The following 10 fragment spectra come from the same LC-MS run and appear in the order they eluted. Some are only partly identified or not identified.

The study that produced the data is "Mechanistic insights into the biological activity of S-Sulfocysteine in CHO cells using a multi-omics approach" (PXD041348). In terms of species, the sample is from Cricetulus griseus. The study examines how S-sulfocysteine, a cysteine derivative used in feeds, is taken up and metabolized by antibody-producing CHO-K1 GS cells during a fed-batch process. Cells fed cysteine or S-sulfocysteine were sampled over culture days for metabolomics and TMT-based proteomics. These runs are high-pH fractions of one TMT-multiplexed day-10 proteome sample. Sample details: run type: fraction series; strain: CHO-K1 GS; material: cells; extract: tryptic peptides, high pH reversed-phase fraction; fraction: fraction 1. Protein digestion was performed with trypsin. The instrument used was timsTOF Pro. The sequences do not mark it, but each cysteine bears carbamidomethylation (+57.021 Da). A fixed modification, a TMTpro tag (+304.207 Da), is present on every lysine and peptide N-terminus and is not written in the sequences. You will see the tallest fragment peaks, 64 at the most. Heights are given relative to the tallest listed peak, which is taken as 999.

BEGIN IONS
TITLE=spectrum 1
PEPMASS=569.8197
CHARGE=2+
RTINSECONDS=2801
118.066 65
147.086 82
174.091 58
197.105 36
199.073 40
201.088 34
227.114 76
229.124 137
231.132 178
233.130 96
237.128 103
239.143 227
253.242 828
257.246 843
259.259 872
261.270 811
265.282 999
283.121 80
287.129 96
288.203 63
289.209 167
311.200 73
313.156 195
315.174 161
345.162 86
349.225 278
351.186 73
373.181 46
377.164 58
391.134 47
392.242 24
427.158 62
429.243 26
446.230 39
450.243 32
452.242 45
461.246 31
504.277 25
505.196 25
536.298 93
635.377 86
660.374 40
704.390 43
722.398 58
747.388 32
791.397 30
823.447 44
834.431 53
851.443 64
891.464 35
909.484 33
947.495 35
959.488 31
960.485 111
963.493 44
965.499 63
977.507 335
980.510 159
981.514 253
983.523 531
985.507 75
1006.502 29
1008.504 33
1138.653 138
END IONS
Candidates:
#1 SSGVSEIR 0.80
Assignments: 536.30 -> b3 | 635.38 -> b4 | 851.44 -> b6 | 288.20 -> y2 | 722.40 -> b5 | 823.45 -> a6 | 704.39 -> b5-H2O | 660.37 -> y6 | 747.39 -> y7 | 504.28 -> y4 | 392.24 -> b1

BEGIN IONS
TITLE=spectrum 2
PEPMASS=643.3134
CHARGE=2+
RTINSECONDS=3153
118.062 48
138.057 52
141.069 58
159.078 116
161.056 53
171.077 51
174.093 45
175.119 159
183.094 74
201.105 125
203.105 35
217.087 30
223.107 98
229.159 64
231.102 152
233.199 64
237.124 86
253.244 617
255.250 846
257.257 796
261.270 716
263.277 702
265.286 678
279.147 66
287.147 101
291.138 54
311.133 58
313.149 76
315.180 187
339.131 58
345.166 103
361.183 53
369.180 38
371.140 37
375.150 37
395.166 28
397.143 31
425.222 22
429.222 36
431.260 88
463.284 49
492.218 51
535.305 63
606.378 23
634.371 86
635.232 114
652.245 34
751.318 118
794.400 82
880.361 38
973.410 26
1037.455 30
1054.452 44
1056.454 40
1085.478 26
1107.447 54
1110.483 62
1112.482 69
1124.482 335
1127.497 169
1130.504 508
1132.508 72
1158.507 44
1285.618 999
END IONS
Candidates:
#1 TEVCMEGR 0.85
PTMs: only the fixed ones
Monoisotopic mass: 1284.6127 Da
Share of listed intensity explained: 18%
Backbone bonds with an ion: 6 of 7
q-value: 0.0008
Assignments: 1285.62 -> prec | 175.12 -> y1 | 751.32 -> y6 | 635.23 -> y5-NH3 | 634.37 -> b3 | 794.40 -> b4 | 535.31 -> b2 | 361.18 -> y3 | 492.22 -> y4 | 880.36 -> y7 | 652.25 -> y5 | 606.38 -> a3

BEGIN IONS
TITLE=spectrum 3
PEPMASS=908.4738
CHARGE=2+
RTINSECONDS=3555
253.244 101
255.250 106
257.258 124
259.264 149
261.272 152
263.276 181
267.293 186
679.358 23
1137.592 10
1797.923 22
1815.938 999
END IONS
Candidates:
#1 ASSEPVCGSDAK 0.60
Assignments: 1815.94 -> prec | 679.36 -> b4 | 1137.59 -> y8

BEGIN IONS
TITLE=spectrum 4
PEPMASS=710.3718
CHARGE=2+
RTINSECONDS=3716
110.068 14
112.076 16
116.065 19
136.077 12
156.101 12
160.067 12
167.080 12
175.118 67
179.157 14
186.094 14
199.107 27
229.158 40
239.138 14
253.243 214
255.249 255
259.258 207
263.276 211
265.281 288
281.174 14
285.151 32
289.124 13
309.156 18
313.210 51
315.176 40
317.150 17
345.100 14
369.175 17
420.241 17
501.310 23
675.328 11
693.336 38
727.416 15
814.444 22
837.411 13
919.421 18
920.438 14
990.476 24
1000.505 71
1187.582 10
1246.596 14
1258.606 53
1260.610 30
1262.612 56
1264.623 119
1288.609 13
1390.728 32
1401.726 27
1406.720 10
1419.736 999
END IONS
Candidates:
#1 DGESPEAAALR 0.85
PTMs: only the fixed ones
Monoisotopic mass: 1418.7326 Da
Share of listed intensity explained: 40%
Backbone bonds with an ion: 6 of 10
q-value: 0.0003
Assignments: 1419.74 -> prec | 1000.51 -> y10 | 175.12 -> y1 | 693.34 -> b4 | 990.48 -> b7 | 501.31 -> y5 | 814.44 -> y8 | 919.42 -> b6 | 420.24 -> b1 | 727.42 -> y7 | 675.33 -> b4-H2O

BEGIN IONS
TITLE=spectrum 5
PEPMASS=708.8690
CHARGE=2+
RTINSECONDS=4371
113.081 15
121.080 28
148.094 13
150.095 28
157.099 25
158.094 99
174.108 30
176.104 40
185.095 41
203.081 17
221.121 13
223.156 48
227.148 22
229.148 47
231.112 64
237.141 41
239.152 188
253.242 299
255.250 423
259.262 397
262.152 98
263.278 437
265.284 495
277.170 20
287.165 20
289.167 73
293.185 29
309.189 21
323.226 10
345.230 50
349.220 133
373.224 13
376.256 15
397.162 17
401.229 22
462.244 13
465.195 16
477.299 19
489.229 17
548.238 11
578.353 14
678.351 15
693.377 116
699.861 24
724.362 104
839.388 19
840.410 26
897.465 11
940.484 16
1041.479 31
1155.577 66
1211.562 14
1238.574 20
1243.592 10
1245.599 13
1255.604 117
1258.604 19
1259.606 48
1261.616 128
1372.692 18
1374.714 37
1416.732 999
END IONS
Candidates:
#1 ATTDFTVDSR 0.45
Assignments: 1416.73 -> prec | 693.38 -> b4 | 724.36 -> y6 | 158.09 -> y1-NH3 | 262.15 -> y2 | 1155.58 -> b8 | 1041.48 -> y9 | 699.86 -> prec-H2O²⁺ | 477.30 -> b2 | 839.39 -> y7 | 376.26 -> b1 | 578.35 -> b3

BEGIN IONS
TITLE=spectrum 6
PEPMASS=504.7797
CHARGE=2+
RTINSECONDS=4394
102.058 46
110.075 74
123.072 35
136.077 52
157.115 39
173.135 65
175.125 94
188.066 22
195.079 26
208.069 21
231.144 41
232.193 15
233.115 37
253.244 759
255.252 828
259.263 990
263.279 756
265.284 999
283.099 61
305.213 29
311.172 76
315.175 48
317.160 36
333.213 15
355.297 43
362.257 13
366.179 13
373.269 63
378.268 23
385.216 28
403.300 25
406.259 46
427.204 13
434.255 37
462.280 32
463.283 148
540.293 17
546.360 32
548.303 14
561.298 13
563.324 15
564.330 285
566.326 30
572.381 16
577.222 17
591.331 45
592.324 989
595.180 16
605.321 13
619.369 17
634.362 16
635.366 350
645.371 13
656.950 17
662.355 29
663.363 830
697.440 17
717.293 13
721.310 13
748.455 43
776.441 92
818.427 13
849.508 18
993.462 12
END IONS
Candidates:
#1 TGEAIVD 0.80
Assignments: 592.32 -> b3 | 663.36 -> b4 | 635.37 -> a4 | 564.33 -> a3 | 463.28 -> b2 | 776.44 -> b5 | 406.26 -> b1 | 748.46 -> a5 | 233.12 -> y2 | 305.21 -> tag ion | 378.27 -> a1

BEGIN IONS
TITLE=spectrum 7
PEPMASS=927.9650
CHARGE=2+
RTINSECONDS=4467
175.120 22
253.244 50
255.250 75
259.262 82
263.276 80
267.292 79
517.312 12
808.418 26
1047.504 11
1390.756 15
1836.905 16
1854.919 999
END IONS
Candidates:
#1 CLTEPSSGSDAASIR 0.60
Assignments: 1854.92 -> prec | 808.42 -> b4 | 175.12 -> y1 | 517.31 -> y5 | 1047.50 -> y11

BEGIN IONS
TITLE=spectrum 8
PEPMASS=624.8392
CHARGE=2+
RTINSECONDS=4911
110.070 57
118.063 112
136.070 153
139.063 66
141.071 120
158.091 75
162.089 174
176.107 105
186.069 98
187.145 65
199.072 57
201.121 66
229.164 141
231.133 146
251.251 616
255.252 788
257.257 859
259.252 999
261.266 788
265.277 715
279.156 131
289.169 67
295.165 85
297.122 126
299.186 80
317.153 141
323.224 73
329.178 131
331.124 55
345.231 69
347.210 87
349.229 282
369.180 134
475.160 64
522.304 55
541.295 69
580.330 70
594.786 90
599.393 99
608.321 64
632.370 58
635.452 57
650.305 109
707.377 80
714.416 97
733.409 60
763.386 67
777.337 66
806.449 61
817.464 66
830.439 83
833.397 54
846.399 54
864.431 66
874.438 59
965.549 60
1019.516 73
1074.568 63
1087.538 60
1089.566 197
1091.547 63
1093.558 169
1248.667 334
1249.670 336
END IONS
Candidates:
#1 DDDLTIPR 0.65
Assignments: 650.31 -> b3 | 599.39 -> y5 | 714.42 -> y6 | 158.09 -> y1-NH3 | 763.39 -> b4 | 864.43 -> b5 | 1074.57 -> b7

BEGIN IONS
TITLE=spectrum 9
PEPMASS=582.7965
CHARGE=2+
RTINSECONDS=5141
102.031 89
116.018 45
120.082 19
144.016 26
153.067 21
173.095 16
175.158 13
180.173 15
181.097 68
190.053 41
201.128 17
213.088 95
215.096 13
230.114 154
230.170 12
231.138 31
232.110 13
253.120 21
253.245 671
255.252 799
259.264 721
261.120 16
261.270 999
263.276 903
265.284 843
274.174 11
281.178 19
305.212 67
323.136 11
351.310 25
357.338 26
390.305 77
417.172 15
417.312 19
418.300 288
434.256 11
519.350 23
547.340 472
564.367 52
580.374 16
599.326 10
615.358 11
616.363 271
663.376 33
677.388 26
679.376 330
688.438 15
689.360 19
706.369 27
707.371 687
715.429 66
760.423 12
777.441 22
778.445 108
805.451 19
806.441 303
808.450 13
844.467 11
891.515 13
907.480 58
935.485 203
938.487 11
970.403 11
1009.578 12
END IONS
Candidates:
#1 LECVEPN 0.90
PTMs: only the fixed ones
Monoisotopic mass: 1163.5817 Da
Share of listed intensity explained: 30%
Backbone bonds with an ion: 5 of 6
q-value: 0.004
Assignments: 707.37 -> b3 | 547.34 -> b2 | 679.38 -> a3 | 806.44 -> b4 | 418.30 -> b1 | 935.49 -> b5 | 230.11 -> y2 | 778.45 -> a4 | 213.09 -> y2-NH3 | 390.31 -> a1 | 519.35 -> a2 | 689.36 -> b3-H2O

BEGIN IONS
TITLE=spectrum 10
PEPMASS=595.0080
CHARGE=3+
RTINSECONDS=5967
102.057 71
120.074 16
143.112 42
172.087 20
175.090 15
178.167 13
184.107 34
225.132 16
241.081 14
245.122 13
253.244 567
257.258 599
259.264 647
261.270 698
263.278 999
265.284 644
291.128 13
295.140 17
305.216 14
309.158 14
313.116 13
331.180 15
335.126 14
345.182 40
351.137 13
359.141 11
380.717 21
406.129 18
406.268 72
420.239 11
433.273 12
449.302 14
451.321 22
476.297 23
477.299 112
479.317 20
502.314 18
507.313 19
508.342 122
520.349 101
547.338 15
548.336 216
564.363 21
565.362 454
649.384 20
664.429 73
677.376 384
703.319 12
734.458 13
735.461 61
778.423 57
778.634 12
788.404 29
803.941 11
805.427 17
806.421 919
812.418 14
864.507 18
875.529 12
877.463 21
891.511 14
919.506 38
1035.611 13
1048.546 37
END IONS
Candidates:
#1 TAAEEIEAVGGK 0.99
PTMs: only the fixed ones
Monoisotopic mass: 1782.0020 Da
Share of listed intensity explained: 34%
Backbone bonds with an ion: 10 of 11
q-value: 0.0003
Assignments: 806.42 -> b5 | 565.36 -> y3 | 677.38 -> b4 | 548.34 -> b3 | 508.34 -> y2 | 477.30 -> b2 | 664.43 -> y4 | 735.46 -> y5 | 778.42 -> a5 | 919.51 -> b6 | 1048.55 -> b7 | 788.40 -> b5-H2O | 451.32 -> y1 | 649.38 -> a4 | 864.51 -> y6 | 305.22 -> tag ion | 449.30 -> a2 | 891.51 -> a6